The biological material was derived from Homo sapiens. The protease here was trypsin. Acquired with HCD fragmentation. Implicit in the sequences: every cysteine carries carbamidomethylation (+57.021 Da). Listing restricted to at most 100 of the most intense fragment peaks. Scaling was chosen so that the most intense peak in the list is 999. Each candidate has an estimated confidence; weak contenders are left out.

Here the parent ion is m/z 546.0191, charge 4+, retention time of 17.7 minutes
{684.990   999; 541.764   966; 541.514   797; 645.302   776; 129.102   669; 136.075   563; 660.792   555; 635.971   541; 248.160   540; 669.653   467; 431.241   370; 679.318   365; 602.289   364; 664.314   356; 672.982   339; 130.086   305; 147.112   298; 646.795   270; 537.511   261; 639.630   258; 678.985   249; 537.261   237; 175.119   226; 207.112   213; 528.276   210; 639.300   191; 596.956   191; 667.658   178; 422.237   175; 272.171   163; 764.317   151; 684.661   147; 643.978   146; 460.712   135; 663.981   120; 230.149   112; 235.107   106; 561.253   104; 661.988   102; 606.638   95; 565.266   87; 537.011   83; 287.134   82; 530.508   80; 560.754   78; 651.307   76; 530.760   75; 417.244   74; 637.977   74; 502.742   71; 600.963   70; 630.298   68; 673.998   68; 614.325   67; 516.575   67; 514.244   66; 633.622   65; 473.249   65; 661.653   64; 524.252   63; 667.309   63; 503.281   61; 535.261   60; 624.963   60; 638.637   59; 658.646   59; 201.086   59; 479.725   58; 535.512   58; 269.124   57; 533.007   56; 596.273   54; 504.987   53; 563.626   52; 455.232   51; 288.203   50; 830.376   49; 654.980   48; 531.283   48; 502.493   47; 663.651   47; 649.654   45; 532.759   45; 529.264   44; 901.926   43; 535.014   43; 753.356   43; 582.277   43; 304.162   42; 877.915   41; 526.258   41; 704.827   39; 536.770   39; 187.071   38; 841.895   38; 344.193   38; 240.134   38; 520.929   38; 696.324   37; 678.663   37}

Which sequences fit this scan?
YAEERDRAEAEAREKETK
Reliability: 99%
Next best: n/a

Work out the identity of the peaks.
147.11 -> y1 +K, 248.16 -> y2 +T, 431.24 -> y7²⁺, 531.28 -> y9²⁺ +AE, 473.25 -> y12³⁺ +RAE, 563.63 -> y14³⁺ +RD, 606.64 -> y15³⁺ +E, 455.23 -> y15⁴⁺, 649.65 -> y16³⁺ +E, 235.11 -> b2 +YA, 764.32 -> b6, 460.71 -> b7²⁺ +R, 560.75 -> b9²⁺ +AE, 596.27 -> b10²⁺ +A, 660.79 -> b11²⁺ +E, 516.58 -> b13³⁺ +AR, 602.29 -> b15³⁺ +EK, 645.30 -> b16³⁺ +E, 678.99 -> b17³⁺ +T, 129.10 -> y1-H2O, 130.09 -> y1-NH3, 230.15 -> y2-H2O, 422.24 -> y7-H2O²⁺, 830.38 -> b14-NH3²⁺, 207.11 -> a2, 541.51 -> parent-H2O⁴⁺, 541.76 -> parent-NH3⁴⁺, 201.09 -> int. AE, 136.08 -> imm Y, 561.25 -> b9²⁺ iso1, 679.32 -> b17³⁺ iso1